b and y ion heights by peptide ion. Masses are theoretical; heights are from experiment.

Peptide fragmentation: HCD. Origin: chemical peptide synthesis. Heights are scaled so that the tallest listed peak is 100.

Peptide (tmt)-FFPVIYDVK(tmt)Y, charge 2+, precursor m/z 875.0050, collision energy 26
377.24 (40) = b1
524.31 (85) = b2
539.34 (15) = y2
638.41 (53) = y3
686.89 (9) = y9++
720.43 (14) = b4
753.43 (11) = y4
784.47 (49) = b9++
833.51 (21) = b5
916.50 (29) = y5
996.58 (6) = b6
1029.58 (13) = y6
1111.60 (47) = b7
1128.65 (4) = y7
1210.67 (8) = b8
1225.70 (100) = y8
1372.77 (36) = y9

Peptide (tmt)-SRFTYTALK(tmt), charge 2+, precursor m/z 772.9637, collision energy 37
317.20 (12) = b1
376.28 (100) = y1
473.30 (28) = b2
489.36 (24) = y2
528.79 (7) = b7++
560.40 (19) = y3
614.87 (6) = y8++
661.44 (17) = y4
824.51 (14) = y5
925.56 (9) = y6
1056.57 (13) = b7
1072.62 (23) = y7
1169.65 (18) = b8

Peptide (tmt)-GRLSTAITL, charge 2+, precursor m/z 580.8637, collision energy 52
132.10 (95) = y1
233.15 (87) = y2
287.19 (42) = b1
322.21 (37) = b4++
372.73 (100) = b5++
408.25 (50) = b6++
443.29 (53) = b2
464.79 (5) = b7++
556.38 (11) = b3
643.41 (16) = b4
744.46 (84) = b5
815.49 (26) = b6

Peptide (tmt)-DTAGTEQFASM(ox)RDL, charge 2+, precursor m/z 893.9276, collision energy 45
132.10 (3) = y1
247.13 (8) = y2
345.20 (100) = b1
403.23 (23) = y3
446.24 (49) = b2
517.28 (39) = b3
574.30 (48) = b4
675.35 (42) = b5
804.39 (57) = b6
932.45 (50) = b7
1079.52 (10) = b8
1150.56 (9) = b9

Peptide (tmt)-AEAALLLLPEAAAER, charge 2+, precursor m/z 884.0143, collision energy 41
175.12 (54) = y1
301.21 (34) = b1
304.16 (6) = y2
375.20 (6) = y3
430.25 (63) = b2
446.24 (7) = y4
501.29 (56) = b3
517.27 (42) = y5
572.32 (89) = b4
646.32 (3) = y6
685.41 (100) = b5
743.37 (43) = y7
798.49 (89) = b6
856.45 (22) = y8
911.58 (49) = b7
969.54 (27) = y9
1024.66 (13) = b8
1082.62 (26) = y10
1195.70 (18) = y11
1266.74 (13) = y12
1337.78 (20) = y13
1466.82 (11) = y14

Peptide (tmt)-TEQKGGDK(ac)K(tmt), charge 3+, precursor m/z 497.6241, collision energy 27
273.69 (28) = y2++
331.21 (22) = y3++
358.71 (60) = b4++
359.72 (23) = y4++
376.28 (100) = y1
387.22 (14) = b5++
388.23 (37) = y5++
415.73 (11) = b6++
473.25 (28) = b7++
546.38 (72) = y2
558.30 (15) = b8++
661.41 (47) = y3
716.41 (28) = b4
718.43 (43) = y4
773.44 (8) = b5
775.45 (83) = y5
830.46 (8) = b6
945.48 (8) = b7

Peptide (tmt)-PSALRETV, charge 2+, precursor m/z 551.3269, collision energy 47
118.09 (14) = y1
219.13 (15) = y2
377.74 (16) = b5++
414.26 (38) = b2
442.26 (6) = b6++
485.29 (100) = b3
492.79 (3) = b7++
504.28 (8) = y4
598.38 (34) = b4
617.36 (6) = y5
688.40 (5) = y6
775.43 (10) = y7

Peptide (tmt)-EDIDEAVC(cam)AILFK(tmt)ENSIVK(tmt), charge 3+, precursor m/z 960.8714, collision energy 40
359.21 (27) = b1
376.28 (60) = y1
474.24 (100) = b2
475.34 (37) = y2
587.32 (20) = b3
588.43 (13) = y3
638.41 (11) = y7++
675.46 (17) = y4
702.35 (87) = b4
711.94 (14) = y8++
768.48 (13) = y9++
789.50 (26) = y5
825.02 (6) = y10++
831.39 (69) = b5
860.54 (8) = y11++
902.43 (87) = b6
918.55 (26) = y6
940.56 (6) = y12++
982.03 (10) = b13++
990.09 (4) = y13++
1001.50 (56) = b7
1025.61 (2) = y14++
1046.56 (6) = b14++
1090.13 (5) = y15++
1103.58 (7) = b15++
1147.09 (8) = b16++
1161.53 (26) = b8
1203.64 (3) = b17++
1232.57 (36) = b9
1253.17 (2) = b18++
1261.70 (5) = y18++
1275.80 (14) = y7
1345.65 (23) = b10
1422.87 (14) = y8
1458.73 (11) = b11
1535.96 (9) = y9
1605.80 (3) = b12
1649.04 (3) = y10
1720.08 (2) = y11

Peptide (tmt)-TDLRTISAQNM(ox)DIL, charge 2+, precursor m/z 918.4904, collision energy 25
446.24 (38) = b2
665.37 (6) = b10++
738.89 (9) = b11++
796.40 (100) = b12++
852.94 (56) = b13++
929.56 (3) = b6
1087.63 (3) = b8
1215.69 (3) = b9
1390.74 (12) = y12

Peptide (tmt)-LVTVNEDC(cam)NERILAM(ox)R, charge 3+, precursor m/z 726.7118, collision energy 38
175.12 (87) = y1
322.15 (2) = y2
343.25 (100) = b1
388.23 (5) = y6++
393.19 (7) = y3
442.32 (64) = b2
506.28 (7) = y4
543.37 (78) = b3
589.79 (10) = y9++
619.36 (6) = y5
642.44 (41) = b4
647.31 (2) = y10++
756.48 (24) = b5
780.39 (14) = b11++
836.93 (22) = b12++
885.52 (11) = b6
893.47 (9) = b13++
928.99 (7) = b14++
1000.55 (28) = b7

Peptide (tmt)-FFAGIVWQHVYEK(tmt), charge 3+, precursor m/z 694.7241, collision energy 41
376.28 (47) = y1
377.24 (20) = b1
452.76 (4) = y5++
505.32 (33) = y2
524.31 (19) = b2
595.34 (21) = b3
652.37 (97) = b4
658.36 (2) = b9++
659.36 (1) = y8++
668.38 (96) = y3
765.45 (100) = b5
767.45 (49) = y4
864.52 (78) = b6
904.51 (17) = y5
1032.57 (3) = y6
1050.60 (12) = b7
1178.66 (10) = b8
1218.65 (2) = y7